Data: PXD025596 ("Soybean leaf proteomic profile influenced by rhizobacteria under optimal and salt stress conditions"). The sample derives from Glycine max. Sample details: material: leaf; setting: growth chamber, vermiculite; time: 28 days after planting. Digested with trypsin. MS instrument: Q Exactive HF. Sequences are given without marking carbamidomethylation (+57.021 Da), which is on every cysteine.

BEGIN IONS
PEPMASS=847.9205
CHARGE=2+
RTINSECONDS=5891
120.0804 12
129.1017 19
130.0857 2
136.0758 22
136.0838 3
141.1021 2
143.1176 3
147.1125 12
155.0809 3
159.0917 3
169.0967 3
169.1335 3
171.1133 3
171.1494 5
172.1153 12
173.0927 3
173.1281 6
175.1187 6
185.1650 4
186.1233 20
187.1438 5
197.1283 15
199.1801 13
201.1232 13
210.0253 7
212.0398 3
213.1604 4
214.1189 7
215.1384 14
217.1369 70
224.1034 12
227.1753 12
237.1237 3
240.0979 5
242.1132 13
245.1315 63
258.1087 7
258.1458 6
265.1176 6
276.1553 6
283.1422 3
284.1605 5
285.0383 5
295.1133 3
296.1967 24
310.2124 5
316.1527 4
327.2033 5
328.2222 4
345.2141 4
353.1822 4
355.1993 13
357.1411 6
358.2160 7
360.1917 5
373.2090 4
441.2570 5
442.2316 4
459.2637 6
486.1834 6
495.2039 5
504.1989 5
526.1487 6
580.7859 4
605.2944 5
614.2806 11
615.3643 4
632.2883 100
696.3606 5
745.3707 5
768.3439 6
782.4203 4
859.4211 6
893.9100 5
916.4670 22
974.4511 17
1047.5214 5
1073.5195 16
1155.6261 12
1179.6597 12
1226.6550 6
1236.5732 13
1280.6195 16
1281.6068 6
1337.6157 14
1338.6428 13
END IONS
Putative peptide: MLITYVDNLPSGDEK
Match confidence: 0.99
PTMs: none
Calculated mass: 1693.8233 Da
Backbone bonds with an ion: 10 of 14
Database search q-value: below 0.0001
Peaks accounted for:
y1	147.1125
y2	276.1553
y6	632.2883
y7	745.3707
y8	859.4211
y9	974.4511
y10	1073.5195
y11	1236.5732
y12	1337.6157
b2	245.1315
b3	358.2160
b4	459.2637
y1-H2O	129.1017
y1-NH3	130.0857
y2-H2O	258.1458
y6-H2O	614.2806
b4-H2O	441.2570
a2	217.1369
int. IT-CO	187.1438
int. IT-H2O	197.1283
int. LI-CO	199.1801
int. IT	215.1384
int. PSG-H2O	224.1034
int. LI	227.1753
int. TY-CO	237.1237
int. PSG	242.1132
int. TY	265.1176
int. LIT-H2O	310.2124
int. LIT	328.2222
int. LPSG	355.1993
int. PSGD	357.1411
int. VDNL	442.2316
int. PSGDE	486.1834
Imm-Y	136.0758